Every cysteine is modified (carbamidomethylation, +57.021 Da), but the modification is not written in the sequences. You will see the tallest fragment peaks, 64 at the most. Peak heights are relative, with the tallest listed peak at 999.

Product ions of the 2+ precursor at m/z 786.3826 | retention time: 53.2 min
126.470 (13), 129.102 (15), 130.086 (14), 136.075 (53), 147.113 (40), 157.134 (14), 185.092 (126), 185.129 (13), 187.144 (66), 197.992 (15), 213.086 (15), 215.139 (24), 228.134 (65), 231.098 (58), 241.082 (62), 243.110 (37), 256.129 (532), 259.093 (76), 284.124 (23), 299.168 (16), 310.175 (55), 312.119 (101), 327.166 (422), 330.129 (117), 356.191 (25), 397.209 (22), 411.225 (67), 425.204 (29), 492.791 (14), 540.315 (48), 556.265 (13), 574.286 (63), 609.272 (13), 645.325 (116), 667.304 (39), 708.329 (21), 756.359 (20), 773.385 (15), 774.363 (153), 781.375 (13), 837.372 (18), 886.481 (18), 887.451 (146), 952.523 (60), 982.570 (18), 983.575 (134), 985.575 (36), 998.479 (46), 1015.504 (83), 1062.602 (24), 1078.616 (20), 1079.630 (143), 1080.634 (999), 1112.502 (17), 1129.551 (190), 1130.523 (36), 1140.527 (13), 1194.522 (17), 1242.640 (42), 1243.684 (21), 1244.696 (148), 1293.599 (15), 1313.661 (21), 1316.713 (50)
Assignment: EEALNQLEAYTYK
Certainty: 99%
Other possibilities: none
Theoretical neutral mass: 1570.7515 Da; Precursor mass error: -0.5 ppm; Bond coverage: 11 of 12; Source protein: Uncharacterized protein (SMACR_08187, A0A8S8ZLK3)
Marked peaks: 129.10: y1-H2O, 130.09: y1-NH3, 136.08: imm(Y), 147.11: y1, 231.10: a2, 241.08: b2-H2O, 259.09: b2, 299.17: ALN internal, 310.18: y2, 312.12: b3-H2O, 330.13: b3, 356.19: LNQ internal, 411.23: y3, 425.20: b4-H2O, 574.29: y4, 645.33: y5, 667.30: b6-H2O, 756.36: y6-H2O, 774.36: y6, 781.38: b7-NH3, 887.45: y7, 998.48: b9, 1015.50: y8, 1129.55: y9, 1242.64: y10, 1313.66: y11

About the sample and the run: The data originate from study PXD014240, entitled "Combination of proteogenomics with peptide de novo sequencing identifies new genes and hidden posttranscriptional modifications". This one is from Sordaria macrospora. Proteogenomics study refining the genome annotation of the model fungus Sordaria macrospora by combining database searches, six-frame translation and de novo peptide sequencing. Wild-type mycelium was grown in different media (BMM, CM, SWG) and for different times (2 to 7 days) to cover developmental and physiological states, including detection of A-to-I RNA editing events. Protease used: trypsin.